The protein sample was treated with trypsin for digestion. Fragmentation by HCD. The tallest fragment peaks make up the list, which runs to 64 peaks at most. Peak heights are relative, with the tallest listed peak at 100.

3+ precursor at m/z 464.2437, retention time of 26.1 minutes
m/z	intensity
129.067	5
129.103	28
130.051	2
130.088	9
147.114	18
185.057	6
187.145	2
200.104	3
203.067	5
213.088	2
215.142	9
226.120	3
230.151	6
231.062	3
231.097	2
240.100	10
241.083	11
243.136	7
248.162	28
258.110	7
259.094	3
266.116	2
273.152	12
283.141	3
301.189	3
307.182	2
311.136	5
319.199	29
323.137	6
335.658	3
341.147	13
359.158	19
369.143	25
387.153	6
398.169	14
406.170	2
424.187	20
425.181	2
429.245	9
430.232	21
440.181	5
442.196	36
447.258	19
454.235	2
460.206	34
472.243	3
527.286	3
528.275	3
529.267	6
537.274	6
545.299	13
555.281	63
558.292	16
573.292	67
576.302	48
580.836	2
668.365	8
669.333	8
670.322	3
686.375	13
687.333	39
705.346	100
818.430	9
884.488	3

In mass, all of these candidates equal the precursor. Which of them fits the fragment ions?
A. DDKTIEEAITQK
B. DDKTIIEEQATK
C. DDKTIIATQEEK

Answer: B, DDKTIIEEQATK. Matched b and y fragment ions: 7 for A, 13 for B and 10 for C.

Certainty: 99%
Interpreted peaks:
y1-18	129.103
y1-17	130.088
y1	147.114
int(TI-28)	187.145
int(QA)	200.104
a2	203.067
int(TI)	215.142
y2-18	230.151
b2	231.062
int(EE-28)	231.097
int(EQ-18)	240.100
int(EE-18)	241.083
int(IE)	243.136
y2	248.162
int(EQ)	258.110
int(EE)	259.094
y3-18	301.189
y3	319.199
b3-18	341.147
b3	359.158
int(EEQ-18)	369.143
int(EEQ)	387.153
y4-18	429.245
y4-17	430.232
b4-18	442.196
y4	447.258
b4	460.206
a5	545.299
b5-18	555.281
y5-18	558.292
b5	573.292
y5	576.302
y10^2+	580.836
b6-18	668.365
b6	686.375
y6-18	687.333
y6	705.346
y7	818.430